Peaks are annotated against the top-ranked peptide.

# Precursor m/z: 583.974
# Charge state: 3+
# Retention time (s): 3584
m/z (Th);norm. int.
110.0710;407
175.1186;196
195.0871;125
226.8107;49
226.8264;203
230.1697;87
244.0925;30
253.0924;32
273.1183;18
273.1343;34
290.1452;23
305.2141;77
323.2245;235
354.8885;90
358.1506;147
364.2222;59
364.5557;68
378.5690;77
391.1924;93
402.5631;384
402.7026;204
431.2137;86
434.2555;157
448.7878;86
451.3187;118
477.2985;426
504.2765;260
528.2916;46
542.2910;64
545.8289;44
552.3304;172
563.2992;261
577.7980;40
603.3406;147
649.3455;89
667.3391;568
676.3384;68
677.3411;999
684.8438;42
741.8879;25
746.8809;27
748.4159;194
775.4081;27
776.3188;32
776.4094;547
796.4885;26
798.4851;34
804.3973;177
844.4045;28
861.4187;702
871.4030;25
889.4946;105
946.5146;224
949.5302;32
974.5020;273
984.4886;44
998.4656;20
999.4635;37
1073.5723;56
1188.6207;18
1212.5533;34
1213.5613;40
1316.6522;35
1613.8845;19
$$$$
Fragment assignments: 175.1186 (y1); 290.1452 (y2); 391.1924 (y3); 504.2765 (y4); 667.3391 (y5); 804.3973 (y6); 402.7026 (y6++); 861.4187 (y7); 431.2137 (y7++); 974.5020 (y8); 1073.5723 (y9); 1316.6522 (y11); 434.2555 (b1); 563.2992 (b2); 677.3411 (b3); 776.4094 (b4); 889.4946 (b5); 946.5146 (b6); 542.2910 (b7++); 273.1183 (y2-NH3); 649.3455 (a3); 748.4159 (a4); 195.0871 (GH internal); 244.0925 (EN internal); 358.1506 (GHY internal); 110.0710 (imm H); 305.2141 (tag ion)
Match: [TMTpro]-EENVIGHYITDR
Confidence: 99%
Not ruled out: none found
Mods: a TMTpro tag on the N-terminus
Calculated mass: 1748.9018 Da
Backbone bonds with an ion: 11 of 11

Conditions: The protease used was trypsin. Spectra were acquired on Orbitrap Fusion Lumos.